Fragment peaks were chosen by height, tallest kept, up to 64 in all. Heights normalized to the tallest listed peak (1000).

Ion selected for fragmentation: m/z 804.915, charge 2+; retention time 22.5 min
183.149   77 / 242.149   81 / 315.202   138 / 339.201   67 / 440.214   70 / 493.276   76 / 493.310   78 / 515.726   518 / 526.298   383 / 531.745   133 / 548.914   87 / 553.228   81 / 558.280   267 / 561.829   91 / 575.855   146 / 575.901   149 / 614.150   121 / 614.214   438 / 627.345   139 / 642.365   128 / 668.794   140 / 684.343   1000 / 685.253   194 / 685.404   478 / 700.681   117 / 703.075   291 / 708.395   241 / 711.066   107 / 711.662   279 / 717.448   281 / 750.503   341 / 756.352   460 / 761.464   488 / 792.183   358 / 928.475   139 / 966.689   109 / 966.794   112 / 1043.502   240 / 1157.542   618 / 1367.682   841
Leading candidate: LQPLNDSDVTPNPAK
ID confidence: confident, 99%
Cleavages seen: 8 of 14
Species: Spironucleus salmonicida
Measured neutral mass: 1607.815 Da
Assigned peaks:
183.149   77 = unknown / 242.149   81 = b2 / 315.202   138 = y3 / 339.201   67 = b3 / 440.214   70 = internal PLND / 493.276   76 = unknown / 493.310   78 = unknown / 515.726   518 = unknown / 526.298   383 = y5 / 531.745   133 = unknown / 548.914   87 = unknown / 553.228   81 = unknown / 558.280   267 = unknown / 561.829   91 = unknown / 575.855   146 = unknown / 575.901   149 = unknown / 614.150   121 = unknown / 614.214   438 = unknown / 627.345   139 = y6 / 642.365   128 = unknown / 668.794   140 = unknown / 684.343   1000 = y13²⁺ / 685.253   194 = unknown / 685.404   478 = unknown / 700.681   117 = unknown / 703.075   291 = unknown / 708.395   241 = unknown / 711.066   107 = unknown / 711.662   279 = unknown / 717.448   281 = unknown / 750.503   341 = unknown / 756.352   460 = unknown / 761.464   488 = unknown / 792.183   358 = unknown / 928.475   139 = y9 / 966.689   109 = unknown / 966.794   112 = unknown / 1043.502   240 = y10 / 1157.542   618 = y11 / 1367.682   841 = y13

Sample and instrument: The sample derives from Spironucleus salmonicida. Sample conditions: extract: native anti-HA co-immunoprecipitation eluate. Enzyme: trypsin. Acquired on Orbitrap Fusion Lumos.